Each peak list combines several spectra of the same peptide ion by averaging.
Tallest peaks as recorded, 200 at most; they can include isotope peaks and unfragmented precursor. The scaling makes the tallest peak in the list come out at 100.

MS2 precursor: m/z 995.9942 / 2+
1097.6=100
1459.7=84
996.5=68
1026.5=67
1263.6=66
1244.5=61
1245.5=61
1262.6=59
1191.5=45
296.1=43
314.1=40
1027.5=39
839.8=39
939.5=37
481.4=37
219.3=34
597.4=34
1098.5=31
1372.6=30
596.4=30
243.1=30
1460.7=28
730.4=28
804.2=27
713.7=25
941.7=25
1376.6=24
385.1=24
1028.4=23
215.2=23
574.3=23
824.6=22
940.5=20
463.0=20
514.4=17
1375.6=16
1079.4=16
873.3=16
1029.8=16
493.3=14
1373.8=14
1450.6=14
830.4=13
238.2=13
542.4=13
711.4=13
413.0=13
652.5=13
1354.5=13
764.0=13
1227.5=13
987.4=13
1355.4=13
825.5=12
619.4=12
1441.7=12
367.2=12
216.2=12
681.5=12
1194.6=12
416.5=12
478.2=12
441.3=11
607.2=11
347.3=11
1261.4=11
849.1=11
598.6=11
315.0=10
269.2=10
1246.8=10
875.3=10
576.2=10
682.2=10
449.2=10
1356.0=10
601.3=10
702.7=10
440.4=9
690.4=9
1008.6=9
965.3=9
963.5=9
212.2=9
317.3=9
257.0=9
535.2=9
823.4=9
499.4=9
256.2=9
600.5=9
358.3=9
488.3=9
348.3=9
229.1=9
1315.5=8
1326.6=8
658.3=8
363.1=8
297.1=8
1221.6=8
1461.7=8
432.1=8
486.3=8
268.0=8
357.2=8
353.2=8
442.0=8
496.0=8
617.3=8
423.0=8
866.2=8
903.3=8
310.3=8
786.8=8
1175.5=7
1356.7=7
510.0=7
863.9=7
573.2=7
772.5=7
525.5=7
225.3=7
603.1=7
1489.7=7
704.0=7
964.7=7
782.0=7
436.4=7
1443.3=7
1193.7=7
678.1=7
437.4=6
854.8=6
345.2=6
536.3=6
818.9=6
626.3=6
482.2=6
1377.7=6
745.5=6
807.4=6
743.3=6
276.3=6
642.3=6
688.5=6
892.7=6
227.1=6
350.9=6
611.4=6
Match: ELAAFSQFASDL(+6.02)DDATRK
Assignment confidence: 0.99
Elemental formula: C80[13C]6H133N23O31; Monoisotopic mass: 1989.9739 Da; Taxon: Escherichia coli; Order taken from the database: E1-L2, D11-K18
Interpreted peaks: 215.2: a(2), 225.3: b(2)-H2O, 243.1: b(2), 296.1: b(3)-H2O, 314.1: b(3), 357.2: a(4), 367.2: b(4)-H2O, 385.1: b(4), 573.2: y(5)-NH3, 601.3: b(6)-H2O, 619.4: b(6), 730.4: b(7)-NH3, 807.4: y(7)-NH3, 839.8: y(15)(2+), 939.5: y(8), 940.5: y(8)+i, 1026.5: y(9), 1027.5: y(9)+i, 1097.6: y(10), 1098.5: y(10)+i, 1244.5: y(11), 1372.6: y(12), 1373.8: y(12)+i, 1441.7: y(13)-H2O, 1459.7: y(13), 1460.7: y(13)+i

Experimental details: The biological source of the sample is Escherichia coli. The fragments were produced by HCD. Fragments were measured at unit resolution, so match them within 0.5 m/z.